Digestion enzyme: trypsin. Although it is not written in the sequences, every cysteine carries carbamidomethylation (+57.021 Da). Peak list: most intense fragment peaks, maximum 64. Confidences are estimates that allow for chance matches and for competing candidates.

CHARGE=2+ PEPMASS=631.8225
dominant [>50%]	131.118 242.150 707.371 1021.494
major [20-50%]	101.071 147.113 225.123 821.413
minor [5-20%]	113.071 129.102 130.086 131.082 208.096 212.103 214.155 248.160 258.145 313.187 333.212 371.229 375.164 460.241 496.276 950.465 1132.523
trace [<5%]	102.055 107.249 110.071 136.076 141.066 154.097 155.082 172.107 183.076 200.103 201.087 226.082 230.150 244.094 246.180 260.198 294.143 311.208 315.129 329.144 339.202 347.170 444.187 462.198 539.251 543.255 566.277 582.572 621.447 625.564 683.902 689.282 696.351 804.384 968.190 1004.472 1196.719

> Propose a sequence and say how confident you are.
LQAENPNYSVK [0.99]

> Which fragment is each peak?
147.113 [y1], 246.180 [y2], 333.212 [y3], 496.276 [y4], 707.371 [y6], 821.413 [y7], 950.465 [y8], 1021.494 [y9], 242.150 [b2], 313.187 [b3], 129.102 [y1-H2O], 130.086 [y1-NH3], 804.384 [y7-NH3], 1004.472 [y9-NH3], 1132.523 [y10-NH3], 566.277 [y10-H2O++], 225.123 [b2-NH3], 539.251 [b5-NH3], 214.155 [a2], 172.107 [int QA-CO], 183.076 [int AE-H2O], 200.103 [int QA], 201.087 [int AE], 212.103 [int NP], 226.082 [int EN-H2O], 244.094 [int EN], 315.129 [int AEN], 329.144 [int QAE], 375.164 [int PNY], 462.198 [int PNYS], 101.071 [imm. Q], 102.055 [imm. E], 136.076 [imm. Y]